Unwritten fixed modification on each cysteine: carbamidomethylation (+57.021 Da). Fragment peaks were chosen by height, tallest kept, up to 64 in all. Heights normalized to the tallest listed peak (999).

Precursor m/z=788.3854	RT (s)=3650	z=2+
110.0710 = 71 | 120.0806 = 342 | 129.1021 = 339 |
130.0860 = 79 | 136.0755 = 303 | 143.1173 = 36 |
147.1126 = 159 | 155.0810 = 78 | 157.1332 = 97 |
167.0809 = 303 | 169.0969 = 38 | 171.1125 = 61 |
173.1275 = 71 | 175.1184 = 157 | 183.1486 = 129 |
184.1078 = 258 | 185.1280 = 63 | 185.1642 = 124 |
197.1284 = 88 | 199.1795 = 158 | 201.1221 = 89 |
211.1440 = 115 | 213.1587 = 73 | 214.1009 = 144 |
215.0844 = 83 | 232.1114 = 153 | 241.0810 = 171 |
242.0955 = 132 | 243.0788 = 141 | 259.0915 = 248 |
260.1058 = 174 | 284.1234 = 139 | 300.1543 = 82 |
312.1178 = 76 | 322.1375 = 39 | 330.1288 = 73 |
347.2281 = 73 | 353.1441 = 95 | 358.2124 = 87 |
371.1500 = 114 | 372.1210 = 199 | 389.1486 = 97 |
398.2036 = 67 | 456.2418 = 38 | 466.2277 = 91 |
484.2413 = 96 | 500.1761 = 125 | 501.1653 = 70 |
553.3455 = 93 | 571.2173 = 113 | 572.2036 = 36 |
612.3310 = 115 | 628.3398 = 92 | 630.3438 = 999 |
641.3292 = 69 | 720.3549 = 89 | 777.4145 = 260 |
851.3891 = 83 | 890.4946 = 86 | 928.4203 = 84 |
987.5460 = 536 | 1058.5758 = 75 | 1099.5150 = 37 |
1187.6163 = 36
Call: QMEEAPLFPGESIK [0.99]
Calculated monoisotopic mass: 1574.7650 Da
Matched intensity: 67%
Bonds covered: 9 of 13
Taxon: Homo sapiens
Observed mass: 1574.756 Da
Order taken from the database: Q1-M2, P9-E11, S12-I13
Fragment assignments:
* 147.1126 = y1
* 347.2281 = y3
* 630.3438 = y6
* 777.4145 = y7
* 890.4946 = y8
* 987.5460 = y9
* 1058.5758 = y10
* 1187.6163 = y11
* 260.1058 = b2
* 389.1486 = b3
* 129.1021 = y1-H2O
* 130.0860 = y1-NH3
* 612.3310 = y6-H2O
* 242.0955 = b2-H2O
* 243.0788 = b2-NH3
* 372.1210 = b3-NH3
* 500.1761 = b4-H2O
* 501.1653 = b4-NH3
* 571.2173 = b5-H2O
* 572.2036 = b5-NH3
* 928.4203 = b8-H2O
* 232.1114 = a2
* 155.0810 = internal PG
* 169.0969 = internal AP
* 173.1275 = internal SI-CO
* 183.1486 = internal PL-CO
* 201.1221 = internal SI
* 211.1440 = internal PL
* 241.0810 = internal EE-H2O
* 259.0915 = internal EE
* 284.1234 = internal PGE
* 312.1178 = internal EEA-H2O
* 330.1288 = internal EEA
* 358.2124 = internal PLF
* 484.2413 = internal PGESI
* 641.3292 = internal PLFPGE
* 120.0806 = immonium F

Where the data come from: This sample is of Homo sapiens origin. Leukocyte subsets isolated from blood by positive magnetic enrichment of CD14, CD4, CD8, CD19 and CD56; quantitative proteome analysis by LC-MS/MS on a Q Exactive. Sample details: clinical group: rheumatoid arthritis; material: CD4+ T cells; treatment: tocilizumab; time: 4 months; method: LC-MS/MS Q Exactive. Note that fragmentation was by HCD.